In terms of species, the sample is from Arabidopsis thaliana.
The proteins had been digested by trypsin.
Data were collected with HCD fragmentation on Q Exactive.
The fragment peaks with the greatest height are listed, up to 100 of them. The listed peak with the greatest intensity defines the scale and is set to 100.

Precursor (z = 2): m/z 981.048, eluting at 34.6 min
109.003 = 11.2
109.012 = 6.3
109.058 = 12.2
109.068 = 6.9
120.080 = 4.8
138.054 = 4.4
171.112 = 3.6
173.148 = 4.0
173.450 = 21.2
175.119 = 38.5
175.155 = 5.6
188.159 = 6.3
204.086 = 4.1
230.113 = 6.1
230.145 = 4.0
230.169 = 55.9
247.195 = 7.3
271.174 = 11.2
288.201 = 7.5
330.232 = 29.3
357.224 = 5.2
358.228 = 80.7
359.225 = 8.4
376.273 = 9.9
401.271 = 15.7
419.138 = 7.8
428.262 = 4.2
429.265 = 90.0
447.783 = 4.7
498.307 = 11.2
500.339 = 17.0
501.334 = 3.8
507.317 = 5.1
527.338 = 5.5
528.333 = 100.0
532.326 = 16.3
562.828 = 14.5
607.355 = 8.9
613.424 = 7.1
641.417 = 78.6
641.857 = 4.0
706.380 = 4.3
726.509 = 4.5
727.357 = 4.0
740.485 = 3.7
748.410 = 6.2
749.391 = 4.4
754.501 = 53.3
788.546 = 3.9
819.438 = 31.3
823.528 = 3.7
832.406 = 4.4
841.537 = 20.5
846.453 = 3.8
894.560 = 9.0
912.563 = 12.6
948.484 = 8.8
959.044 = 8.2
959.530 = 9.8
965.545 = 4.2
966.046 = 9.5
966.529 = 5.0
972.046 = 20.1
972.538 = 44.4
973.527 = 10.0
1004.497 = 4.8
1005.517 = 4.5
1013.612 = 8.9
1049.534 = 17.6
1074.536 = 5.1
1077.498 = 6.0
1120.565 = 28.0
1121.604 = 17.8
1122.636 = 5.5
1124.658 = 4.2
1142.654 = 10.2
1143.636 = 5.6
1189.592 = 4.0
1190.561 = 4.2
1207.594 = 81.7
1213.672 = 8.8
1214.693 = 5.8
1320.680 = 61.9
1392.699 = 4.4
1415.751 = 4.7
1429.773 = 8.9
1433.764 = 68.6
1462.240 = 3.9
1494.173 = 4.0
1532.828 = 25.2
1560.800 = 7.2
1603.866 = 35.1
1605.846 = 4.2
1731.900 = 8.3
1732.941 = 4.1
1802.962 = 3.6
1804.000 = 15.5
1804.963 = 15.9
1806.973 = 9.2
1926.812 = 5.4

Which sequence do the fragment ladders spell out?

The precursor, m/z 981.048 with charge state 2+, has neutral mass 1960.081 Da.

Reading the y ions from the C-terminus, with water plus a proton (19.018) as the start:
y1 175.119: +156.101 = R
y2 288.201: +113.082 = L/I
y4 532.326: +244.125 = a gap (could be F + P, or L/I + M, in either order)
y? 819.438: +287.112 = a gap (could be T + W, in either order)
y? 948.484: +129.046 = E
y? 1049.534: +101.050 = T
y? 1120.565: +71.031 = A
y? 1207.594: +87.029 = S
y? 1320.680: +113.086 = L/I
y? 1433.764: +113.084 = L/I
y? 1532.828: +99.064 = V
y? 1603.866: +71.038 = A
Beyond the last y ion, up to the whole peptide (MH+): 357.22 = Q with the terminal +229.16

b-ion series, N-terminus onward, starting at 1.007 (a proton):
b1 358.228: +357.221 = Q with the terminal +229.16
b2 429.265: +71.037 = A
b3 528.333: +99.068 = V
b4 641.417: +113.084 = L/I
b5 754.501: +113.084 = L/I
b6 841.537: +87.036 = S
b7 912.563: +71.026 = A
b8 1013.612: +101.049 = T
b9 1142.654: +129.042 = E
b? 1429.773: +287.119 = a gap (could be T + W, in either order)
b? 1560.800: +131.027 = M
Delta mass, final b ion to full peptide (MH+ minus water): 382.28 = a gap (residues unknown)

Joining the ladders at b 1560.800 and y 288.201: 113.10 = L/I

Result: [TMT6plex]-QAVLLSATE<287.119>MLLR, incomplete where a mass is shown. I and L are not distinguished.

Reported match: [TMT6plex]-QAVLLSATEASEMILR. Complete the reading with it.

287.119: ASE, 287.112 by calculation
The peptide's calculated mass is 1960.087 Da.

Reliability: 99%
Annotated peaks:
mz,ion
171.112,internal AV
175.119,y1
230.169,cleaved tag
271.174,y2-17
288.201,y2
330.232,a1
358.228,b1
401.271,a2
429.265,b2
500.339,a3
528.333,b3
532.326,y4
613.424,a4
641.417,b4
726.509,a5
754.501,b5
819.438,y7
823.528,b6-18
841.537,b6
894.560,b7-18
912.563,b7
948.484,y8
972.046,prec-18^2+
972.538,prec-17^2+
1013.612,b8
1049.534,y9
1120.565,y10
1124.658,b9-18
1142.654,b9
1189.592,y11-18
1190.561,y11-17
1207.594,y11
1320.680,y12
1415.751,y13-18
1429.773,b12
1433.764,y13
1532.828,y14
1560.800,b13
1603.866,y15